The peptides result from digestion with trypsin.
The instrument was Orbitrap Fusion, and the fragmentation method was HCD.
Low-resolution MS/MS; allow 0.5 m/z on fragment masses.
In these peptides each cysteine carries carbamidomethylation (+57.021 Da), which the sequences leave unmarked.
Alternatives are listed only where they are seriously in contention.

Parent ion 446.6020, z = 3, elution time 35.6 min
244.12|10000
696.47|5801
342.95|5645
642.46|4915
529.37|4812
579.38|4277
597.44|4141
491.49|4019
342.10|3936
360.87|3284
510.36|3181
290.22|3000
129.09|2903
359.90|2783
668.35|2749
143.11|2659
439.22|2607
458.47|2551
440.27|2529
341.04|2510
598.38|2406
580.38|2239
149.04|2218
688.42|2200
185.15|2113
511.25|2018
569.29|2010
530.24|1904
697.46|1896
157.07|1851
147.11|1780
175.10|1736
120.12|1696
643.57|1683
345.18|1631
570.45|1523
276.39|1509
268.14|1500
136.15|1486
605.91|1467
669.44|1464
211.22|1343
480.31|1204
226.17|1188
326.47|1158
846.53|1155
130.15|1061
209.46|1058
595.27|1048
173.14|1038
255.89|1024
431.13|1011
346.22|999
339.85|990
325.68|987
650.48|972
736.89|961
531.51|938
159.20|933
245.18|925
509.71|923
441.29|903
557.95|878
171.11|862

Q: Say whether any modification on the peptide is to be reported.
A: No.

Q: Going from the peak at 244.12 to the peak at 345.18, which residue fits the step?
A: For a gap of 101.06, the match is threonine (T), with residue mass 101.05.

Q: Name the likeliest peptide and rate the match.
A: ARPNASVIALTPK (confident, 99%)

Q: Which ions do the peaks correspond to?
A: 147.11: y1+ | 226.17: y2-H2O+ | 244.12: y2+ | 255.89: b5++ | 290.22: b6-H2O++ | 345.18: y3+ | 439.22: b4+ | 458.47: y4+ | 510.36: b5+ | 529.37: y5+ | 530.24: y5+ 13C | 597.44: b6+ | 642.46: y6+ | 643.57: y6+ 13C | 696.47: b7+ | 697.46: b7+ 13C

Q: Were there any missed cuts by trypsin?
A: No site was missed.

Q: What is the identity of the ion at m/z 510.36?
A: The peak at m/z 510.36 is the ion b5+, which here means the first 5 residues (ARPNA), charge 1+.

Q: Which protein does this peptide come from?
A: Pyruvate kinase (pyk, A0A1S1P7P5), residues 389 to 401.

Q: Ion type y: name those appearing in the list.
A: y1, y2, y3, y4, y5 and y6.